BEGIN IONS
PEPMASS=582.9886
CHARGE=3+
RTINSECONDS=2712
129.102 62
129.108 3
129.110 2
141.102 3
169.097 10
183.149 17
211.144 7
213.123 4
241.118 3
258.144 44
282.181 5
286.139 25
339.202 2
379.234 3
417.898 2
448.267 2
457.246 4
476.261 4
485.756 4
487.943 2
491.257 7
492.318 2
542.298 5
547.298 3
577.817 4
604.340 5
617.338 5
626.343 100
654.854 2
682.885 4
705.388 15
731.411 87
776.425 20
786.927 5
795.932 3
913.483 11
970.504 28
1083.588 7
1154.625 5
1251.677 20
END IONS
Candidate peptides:
  [+57.0215]-VEPIPAIGHATLGTASR: 50%
  VE[+57.0215]PIPAIGHATLGTASR: 30%
Positional isomers that this scan does not fully resolve.
Observed mass: 1745.944 Da
Labelled peaks (top candidate):
mz,ion
129.102,a1
141.102,int. PA-CO
169.097,int. PA
183.149,int. PI-CO
211.144,int. PI
258.144,a2
282.181,int. IPA
286.139,b2
339.202,int. PAIG
379.234,int. PIPA
457.246,y9(2+)
476.261,int. PAIGH
485.756,y10(2+)
487.943,y15(3+)
491.257,y5
492.318,int. PIPAI
542.298,y11(2+)
547.298,int. PAIGHA
577.817,y12(2+)
604.340,y6
617.338,y13-H2O(2+)
626.343,y13(2+)
682.885,y14(2+)
705.388,y7
731.411,y15(2+)
776.425,y8
786.927,b16(2+)
795.932,y16(2+)
913.483,y9
970.504,y10
1083.588,y11
1154.625,y12
1251.677,y13

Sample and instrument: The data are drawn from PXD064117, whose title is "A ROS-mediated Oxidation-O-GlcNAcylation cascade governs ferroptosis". Sample: Homo sapiens. The sample: material: immunoprecipitated FOXK2 protein; extract: FOXK2 immunoprecipitation, S-Trap digest. Proteins were subjected to digestion with trypsin. Instrument: Orbitrap Fusion Lumos; fragmentation: HCD.